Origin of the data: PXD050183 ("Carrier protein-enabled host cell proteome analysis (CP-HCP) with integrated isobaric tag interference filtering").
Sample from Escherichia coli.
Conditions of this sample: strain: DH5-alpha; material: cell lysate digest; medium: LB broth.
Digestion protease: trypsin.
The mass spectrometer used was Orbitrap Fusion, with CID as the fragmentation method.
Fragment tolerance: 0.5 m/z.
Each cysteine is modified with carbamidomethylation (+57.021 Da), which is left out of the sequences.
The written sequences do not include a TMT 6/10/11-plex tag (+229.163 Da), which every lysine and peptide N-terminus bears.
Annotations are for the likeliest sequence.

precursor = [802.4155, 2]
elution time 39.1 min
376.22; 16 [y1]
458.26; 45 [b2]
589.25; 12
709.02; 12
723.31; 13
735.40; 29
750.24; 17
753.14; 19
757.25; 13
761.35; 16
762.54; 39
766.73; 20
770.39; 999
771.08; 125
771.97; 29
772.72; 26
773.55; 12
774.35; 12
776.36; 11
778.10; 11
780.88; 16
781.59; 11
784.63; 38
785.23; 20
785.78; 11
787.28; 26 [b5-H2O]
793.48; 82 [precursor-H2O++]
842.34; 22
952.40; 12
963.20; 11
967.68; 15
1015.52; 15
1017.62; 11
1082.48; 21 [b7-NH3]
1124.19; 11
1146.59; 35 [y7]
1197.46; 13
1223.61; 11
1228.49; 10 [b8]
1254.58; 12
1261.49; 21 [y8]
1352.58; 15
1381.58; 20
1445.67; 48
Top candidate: IDMSEFM(ox)EK (confidence 90%)
Modified residues: oxidation on M7
Formula: C64[13C]8H116N12[15N]2O22S2
Calculated mass: 1602.8039 Da
Backbone bonds with an ion: 3 of 8
Protein match: Chaperone protein ClpB (clpB, P63285)
Protein positions: 632-640
Precursor neutral mass: 1602.816 Da
Residues whose order the peaks leave open: M3-E8